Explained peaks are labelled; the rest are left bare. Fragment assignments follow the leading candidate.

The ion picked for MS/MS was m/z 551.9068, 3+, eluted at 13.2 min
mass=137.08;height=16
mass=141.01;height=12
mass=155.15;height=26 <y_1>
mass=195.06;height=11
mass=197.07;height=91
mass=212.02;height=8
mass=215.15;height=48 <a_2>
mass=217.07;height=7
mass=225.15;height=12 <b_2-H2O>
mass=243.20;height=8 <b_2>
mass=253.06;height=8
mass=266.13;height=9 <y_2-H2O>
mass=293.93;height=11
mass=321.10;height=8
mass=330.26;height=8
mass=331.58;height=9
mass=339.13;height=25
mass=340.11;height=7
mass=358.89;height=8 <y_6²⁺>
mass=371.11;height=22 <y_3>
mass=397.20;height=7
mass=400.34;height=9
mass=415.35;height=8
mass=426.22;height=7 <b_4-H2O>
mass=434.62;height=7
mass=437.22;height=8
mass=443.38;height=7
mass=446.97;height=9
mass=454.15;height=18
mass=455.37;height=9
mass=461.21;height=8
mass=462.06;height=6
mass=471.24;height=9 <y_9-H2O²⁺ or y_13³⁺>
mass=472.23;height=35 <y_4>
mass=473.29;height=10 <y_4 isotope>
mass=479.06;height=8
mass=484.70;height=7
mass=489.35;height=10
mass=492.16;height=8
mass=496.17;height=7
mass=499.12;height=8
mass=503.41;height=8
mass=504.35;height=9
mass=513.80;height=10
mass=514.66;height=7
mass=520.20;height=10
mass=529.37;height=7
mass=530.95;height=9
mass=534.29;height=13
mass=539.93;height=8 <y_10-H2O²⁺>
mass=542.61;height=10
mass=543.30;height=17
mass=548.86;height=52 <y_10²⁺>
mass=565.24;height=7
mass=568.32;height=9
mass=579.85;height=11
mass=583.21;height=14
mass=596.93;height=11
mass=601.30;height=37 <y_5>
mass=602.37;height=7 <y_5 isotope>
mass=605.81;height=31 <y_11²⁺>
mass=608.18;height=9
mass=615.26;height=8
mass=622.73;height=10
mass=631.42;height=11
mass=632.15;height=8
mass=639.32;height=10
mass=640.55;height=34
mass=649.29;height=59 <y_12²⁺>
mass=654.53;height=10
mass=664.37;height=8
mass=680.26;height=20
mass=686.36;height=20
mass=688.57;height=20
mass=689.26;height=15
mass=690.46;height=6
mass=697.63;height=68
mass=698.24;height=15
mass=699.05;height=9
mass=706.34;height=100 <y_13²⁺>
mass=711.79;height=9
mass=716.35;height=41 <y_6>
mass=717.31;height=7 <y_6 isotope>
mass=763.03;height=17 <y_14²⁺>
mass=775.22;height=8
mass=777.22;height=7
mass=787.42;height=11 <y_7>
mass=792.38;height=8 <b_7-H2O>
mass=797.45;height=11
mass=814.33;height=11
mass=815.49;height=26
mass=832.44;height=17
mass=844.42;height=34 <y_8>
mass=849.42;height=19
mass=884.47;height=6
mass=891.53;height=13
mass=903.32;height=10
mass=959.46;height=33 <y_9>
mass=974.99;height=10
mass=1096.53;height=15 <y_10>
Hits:
1. ELNSNHDGADETSEK[+8.0142], 0.99
Formula: C58[13C]6H100N18[15N]2O31 | Calculated monoisotopic mass: 1652.7005 Da | Share of listed intensity explained: 41% | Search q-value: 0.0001 | Species: Homo sapiens | Stretches of unproven order: S13-E14

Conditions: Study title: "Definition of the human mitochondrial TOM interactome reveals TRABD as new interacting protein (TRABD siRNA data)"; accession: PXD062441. organism=Homo sapiens. Sample conditions: strain: HEK293 Flp-In T-REx; material: whole cell lysate; medium: SILAC DMEM high glucose with 10% dialyzed FBS; time: 72 h after siRNA transfection; silac mix: TRABD siRNA versus non-targeting siRNA. Protein digestion was performed with trypsin. Instrument: Orbitrap Ascend (fragmentation by HCD). Fragment masses are of low resolution, good to about 0.5 m/z.